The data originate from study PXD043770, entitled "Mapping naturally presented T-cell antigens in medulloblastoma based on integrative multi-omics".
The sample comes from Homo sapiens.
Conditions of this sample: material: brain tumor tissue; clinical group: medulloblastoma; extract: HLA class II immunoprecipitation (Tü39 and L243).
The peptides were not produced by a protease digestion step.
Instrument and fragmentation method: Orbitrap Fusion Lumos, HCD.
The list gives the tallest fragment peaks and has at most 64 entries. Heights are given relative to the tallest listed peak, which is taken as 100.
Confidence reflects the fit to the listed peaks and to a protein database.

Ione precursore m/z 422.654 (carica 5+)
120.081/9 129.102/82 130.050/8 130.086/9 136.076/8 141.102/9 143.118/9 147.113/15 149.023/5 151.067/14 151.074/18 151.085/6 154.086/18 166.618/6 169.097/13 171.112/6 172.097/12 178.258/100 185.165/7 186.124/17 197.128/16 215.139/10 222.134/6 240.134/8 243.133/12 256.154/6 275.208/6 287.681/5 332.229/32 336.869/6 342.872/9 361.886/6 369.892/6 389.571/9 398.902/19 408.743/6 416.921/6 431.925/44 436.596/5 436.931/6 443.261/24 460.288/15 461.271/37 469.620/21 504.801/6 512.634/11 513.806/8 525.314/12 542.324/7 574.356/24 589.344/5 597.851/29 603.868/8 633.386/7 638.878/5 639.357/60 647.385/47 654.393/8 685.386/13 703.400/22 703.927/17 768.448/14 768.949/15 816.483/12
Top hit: SPKRATKKEPAVLELEGKK, probability 0.99
Modified residues: none
Chemical formula: C93H165N27O28
Calculated monoisotopic mass: 2108.2317 Da
Cleavages seen: 9 of 18
Protein match: Adenylyl cyclase-associated protein 1 (CAP1, Q01518)
Location: 310-328
Residues the ladder does not order: S1-E9, P10-A11
Annotated peaks: {"147.113": "y1+", "275.208": "y2+", "332.229": "y3+", "166.618": "y3++", "461.271": "y4+", "574.356": "y5+", "287.681": "y5++", "703.400": "y6+", "816.483": "y7+", "408.743": "y7++", "542.324": "y10++", "361.886": "y10+++", "513.806": "b9++", "342.872": "b9+++", "597.851": "b11++", "398.902": "b11+++", "647.385": "b12++", "431.925": "b12+++", "703.927": "b13++", "469.620": "b13+++", "768.448": "b14++", "512.634": "b14+++", "129.102": "y1-H2O+", "130.086": "y1-NH3+", "443.261": "y4-H2O+", "222.134": "y4-H2O++", "685.386": "y6-H2O+", "504.801": "b9-H2O++", "141.102": "int PA-CO", "143.118": "int AV-CO", "169.097": "int PA", "171.112": "int AV", "186.124": "int GK", "215.139": "int LE-CO", "243.133": "int LE", "768.949": "b14++ isotope"}